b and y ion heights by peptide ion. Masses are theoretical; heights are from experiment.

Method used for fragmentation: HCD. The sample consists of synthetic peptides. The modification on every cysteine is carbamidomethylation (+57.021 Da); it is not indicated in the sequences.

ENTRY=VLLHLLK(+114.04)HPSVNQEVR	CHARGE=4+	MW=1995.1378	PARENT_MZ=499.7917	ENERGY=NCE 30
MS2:
175.119 / 340 [y1], 213.160 / 340 [b2], 266.148 / 120 [y4++], 274.187 / 999 [y2], 389.245 / 40 [b9+++], 403.230 / 749 [y3],
463.303 / 120 [b4], 464.746 / 579 [y8++], 489.293 / 60 [b12+++], 531.289 / 480 [y4], 533.275 / 90 [y9++], 534.837 / 110 [b8++],
557.641 / 819 [y13+++], 595.336 / 719 [y14+++], 626.880 / 170 [b10++], 633.030 / 589 [y15+++], 645.331 / 270 [y5], 654.344 / 160 [y10++],
676.414 / 290 [b11++], 689.471 / 50 [b6], 710.886 / 270 [y11++], 733.436 / 410 [b12++], 744.400 / 160 [y6], 767.428 / 539 [y12++],
797.465 / 130 [b13++], 831.432 / 150 [y7], 835.958 / 200 [y13++], 928.485 / 350 [y8], 1068.668 / 70 [b8]

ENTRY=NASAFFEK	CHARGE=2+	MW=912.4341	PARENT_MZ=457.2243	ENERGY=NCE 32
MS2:
147.113 / 340 [y1], 186.087 / 450 [b2], 273.119 / 30 [b3], 276.155 / 420 [y2], 285.650 / 80 [y4++], 423.224 / 719 [y3],
570.292 / 559 [y4], 641.329 / 400 [y5], 728.361 / 999 [y6], 799.398 / 210 [y7]

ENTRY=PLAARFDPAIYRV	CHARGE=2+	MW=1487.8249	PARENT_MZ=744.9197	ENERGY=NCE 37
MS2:
211.144 / 140 [b2], 274.187 / 20 [y2], 282.181 / 160 [b3], 353.218 / 30 [b4], 386.211 / 30 [b7++], 434.737 / 10 [b8++],
437.251 / 40 [y3], 470.256 / 80 [b9++], 509.319 / 80 [b5], 550.335 / 10 [y4], 621.372 / 10 [y5], 639.851 / 20 [y11++],
656.388 / 20 [b6], 686.380 / 70 [b12++], 696.393 / 10 [y12++], 718.425 / 989 [y6], 771.415 / 999 [b7], 833.452 / 20 [y7],
939.505 / 150 [b9], 980.520 / 40 [y8], 1052.589 / 110 [b10], 1215.652 / 30 [b11]

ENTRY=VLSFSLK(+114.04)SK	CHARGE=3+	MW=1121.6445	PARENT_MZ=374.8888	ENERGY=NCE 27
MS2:
147.113 / 50 [y1], 213.160 / 250 [b2], 234.145 / 300 [y2], 295.187 / 10 [y4++], 300.192 / 80 [b3], 338.703 / 10 [y5++],
412.237 / 60 [y6++], 447.260 / 30 [b4], 455.753 / 20 [y7++], 476.283 / 719 [y3], 512.295 / 20 [y8++], 534.292 / 20 [b5],
589.367 / 300 [y4], 676.399 / 999 [y5], 823.467 / 200 [y6], 910.499 / 160 [y7]

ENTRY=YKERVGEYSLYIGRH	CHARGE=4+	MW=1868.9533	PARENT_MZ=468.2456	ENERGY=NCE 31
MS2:
156.077 / 150 [y1], 185.103 / 10 [y3++], 241.645 / 170 [y4++], 292.166 / 30 [b2], 312.178 / 30 [y2], 323.177 / 130 [y5++],
369.199 / 999 [y3], 371.517 / 20 [b9+++], 379.719 / 20 [y6++], 431.725 / 70 [b7++], 482.283 / 889 [y4], 513.256 / 160 [b8++],
526.939 / 40 [y13+++], 556.772 / 490 [b9++], 569.637 / 60 [y14+++], 572.302 / 20 [b14+++], 577.309 / 20 [b4], 613.314 / 310 [b10++],
645.347 / 420 [y5], 694.846 / 50 [b11++], 758.431 / 40 [y6], 845.463 / 10 [y7], 862.442 / 50 [b7], 1025.505 / 30 [b8],
1112.537 / 70 [b9], 1225.621 / 60 [b10]

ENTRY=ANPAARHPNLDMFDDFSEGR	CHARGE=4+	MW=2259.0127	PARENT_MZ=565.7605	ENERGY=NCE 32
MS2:
175.119 / 80 [y1], 186.087 / 130 [b2], 224.611 / 10 [y4++], 232.140 / 300 [y2], 283.140 / 20 [b3], 298.145 / 50 [y5++],
354.177 / 20 [b4], 361.183 / 270 [y3], 413.172 / 10 [y7++], 430.212 / 30 [b12+++], 448.215 / 999 [y4], 465.239 / 40 [b9++],
521.781 / 60 [b10++], 579.294 / 769 [b11++], 581.315 / 70 [b6], 595.283 / 330 [y5], 644.814 / 380 [b12++], 710.310 / 210 [y6],
718.374 / 230 [b7], 775.862 / 130 [b14++], 825.337 / 180 [y7], 833.376 / 300 [b15++], 1157.581 / 20 [b11]

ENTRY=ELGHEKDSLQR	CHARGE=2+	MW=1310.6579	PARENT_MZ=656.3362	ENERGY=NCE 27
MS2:
175.119 / 200 [y1], 303.178 / 80 [y2], 437.214 / 300 [b4], 503.294 / 589 [y4], 506.762 / 460 [y8++], 535.273 / 999 [y9++],
566.257 / 230 [b5], 591.815 / 559 [y10++], 618.321 / 330 [y5], 746.416 / 440 [y6], 809.379 / 330 [b7], 875.458 / 619 [y7],
1137.553 / 100 [b10]